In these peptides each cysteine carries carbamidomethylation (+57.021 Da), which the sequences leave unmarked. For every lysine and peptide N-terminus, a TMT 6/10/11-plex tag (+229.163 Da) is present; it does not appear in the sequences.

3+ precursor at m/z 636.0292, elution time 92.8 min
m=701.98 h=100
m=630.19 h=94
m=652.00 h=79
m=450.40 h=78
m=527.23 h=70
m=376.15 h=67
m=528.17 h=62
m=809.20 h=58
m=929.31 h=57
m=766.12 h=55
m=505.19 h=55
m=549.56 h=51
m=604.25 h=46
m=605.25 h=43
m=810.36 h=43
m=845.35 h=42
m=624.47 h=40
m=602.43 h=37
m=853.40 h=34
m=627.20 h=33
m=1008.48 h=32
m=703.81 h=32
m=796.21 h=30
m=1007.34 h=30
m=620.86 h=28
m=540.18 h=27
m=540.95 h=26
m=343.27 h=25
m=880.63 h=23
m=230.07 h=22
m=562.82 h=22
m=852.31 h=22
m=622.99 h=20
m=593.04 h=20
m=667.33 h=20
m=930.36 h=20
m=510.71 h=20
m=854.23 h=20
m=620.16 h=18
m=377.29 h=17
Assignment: SNQSYPTPVVVEK (99%)
Modifications: only the fixed ones; Formula: C80[13C]8H142N18[15N]2O26; Error: +2.3 ppm; Intensity explained: 43%; Protein: RCC1 and BTB domain-containing protein 2 (Rcbtb2, Q99LJ7); Location: 295-307; Taxon: Mus musculus; Neutral mass: 1905.066 Da
Marked peaks:
m=701.98 h=100 [?]
m=630.19 h=94 [p-H2O^3]
m=652.00 h=79 [b10^2]
m=450.40 h=78 [y6^2]
m=527.23 h=70 [?]
m=376.15 h=67 [y1]
m=528.17 h=62 [?]
m=809.20 h=58 [b5]
m=929.31 h=57 [?]
m=766.12 h=55 [b12^2]
m=505.19 h=55 [y2]
m=549.56 h=51 [y8^2]
m=604.25 h=46 [y3]
m=605.25 h=43 [?]
m=810.36 h=43 [?]
m=845.35 h=42 [?]
m=624.47 h=40 [?]
m=602.43 h=37 [b9^2]
m=853.40 h=34 [?]
m=627.20 h=33 [?]
m=1008.48 h=32 [?]
m=703.81 h=32 [?]
m=796.21 h=30 [?]
m=1007.34 h=30 [b7]
m=620.86 h=28 [?]
m=540.18 h=27 [y8-H2O^2]
m=540.95 h=26 [?]
m=343.27 h=25 [?]
m=880.63 h=23 [?]
m=230.07 h=22 [?]
m=562.82 h=22 [?]
m=852.31 h=22 [?]
m=622.99 h=20 [?]
m=593.04 h=20 [?]
m=667.33 h=20 [?]
m=930.36 h=20 [?]
m=510.71 h=20 [?]
m=854.23 h=20 [?]
m=620.16 h=18 [?]
m=377.29 h=17 [y1 isotope]

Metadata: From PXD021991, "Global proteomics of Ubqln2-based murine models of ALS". Species in the dataset: Homo sapiens and Mus musculus. Sample conditions: material: hippocampus; tmt channels: Ubqln2 knockout and wild type littermates mixed; method: TMT10-plex SPS-MS3, Orbitrap Fusion; fraction: 5. Protease: trypsin. Fragmentation method: CID. Low-resolution MS/MS; allow 0.5 m/z on fragment masses.